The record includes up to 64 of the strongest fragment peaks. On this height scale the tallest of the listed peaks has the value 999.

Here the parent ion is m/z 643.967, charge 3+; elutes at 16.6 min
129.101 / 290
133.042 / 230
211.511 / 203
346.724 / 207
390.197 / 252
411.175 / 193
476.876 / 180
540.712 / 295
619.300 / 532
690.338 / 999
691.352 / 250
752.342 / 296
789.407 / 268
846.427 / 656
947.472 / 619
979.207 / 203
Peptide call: IC(cam)HLNNC(cam)ATGVATQNEK
Estimated confidence: firm, 99%
Modifications: carbamidomethylation on C2 and carbamidomethylation on C7
Calculated mass: 1928.8833 Da
Matched intensity: 76%
Observed mass: 1928.879 Da
Residues whose order the peaks leave open: I1-H3, L4-N6, C7-A8, T13-Q14, N15-K17
Peak labels: y1-H2O (129.101) | imm(C(cam)) (133.042) | y3 (390.197) | b3 (411.175) | y5 (619.300) | y6 (690.338) | b6 (752.342) | y7 (789.407) | y8 (846.427) | y9 (947.472)

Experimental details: The sample was digested using trypsin. Instrument: Orbitrap Exploris 480 (fragmentation by HCD).